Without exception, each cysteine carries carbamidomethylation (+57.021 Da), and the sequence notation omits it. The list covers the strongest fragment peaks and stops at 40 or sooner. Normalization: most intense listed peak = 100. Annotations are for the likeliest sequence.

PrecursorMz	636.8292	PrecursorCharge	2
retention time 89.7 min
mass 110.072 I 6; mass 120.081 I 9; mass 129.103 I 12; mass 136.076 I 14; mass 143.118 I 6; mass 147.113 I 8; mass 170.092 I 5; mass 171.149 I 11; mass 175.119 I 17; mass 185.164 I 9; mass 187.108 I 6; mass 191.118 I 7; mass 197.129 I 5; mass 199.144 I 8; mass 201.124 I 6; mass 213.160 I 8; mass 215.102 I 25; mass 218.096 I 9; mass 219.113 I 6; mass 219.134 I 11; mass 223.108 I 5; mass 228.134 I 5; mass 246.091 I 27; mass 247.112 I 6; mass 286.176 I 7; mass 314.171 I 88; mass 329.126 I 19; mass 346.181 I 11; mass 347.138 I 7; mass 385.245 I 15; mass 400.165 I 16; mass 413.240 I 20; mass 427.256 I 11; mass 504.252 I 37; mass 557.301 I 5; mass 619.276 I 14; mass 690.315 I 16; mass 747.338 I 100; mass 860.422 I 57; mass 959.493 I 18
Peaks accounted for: 175.119 y1 +R, 504.252 y5, 619.276 y6 +D, 690.315 y7 +A, 747.338 y8 +G, 860.422 y9 +I, 959.493 y10 +V, 215.102 b2 +VD, 314.171 b3 +V, 413.240 b4 +V, 187.108 a2, 286.176 a3, 385.245 a4, 171.149 internal-VV-28, 185.164 internal-VI-28, 199.144 internal-VV, 213.160 internal-VI, 427.256 internal-DVVI
Peptide: VDVVIGADGANSR
Assignment confidence: 99%
Alternative assignments: none close
PTMs: none
Theoretical neutral mass: 1271.6470 Da
Explained intensity: 70%
Residues whose order the peaks leave open: V1-D2, G9-S12

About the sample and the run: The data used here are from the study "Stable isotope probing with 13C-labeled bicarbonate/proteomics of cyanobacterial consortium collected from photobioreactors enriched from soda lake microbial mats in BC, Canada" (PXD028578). The peptides result from digestion with trypsin. Acquired on Q Exactive with HCD.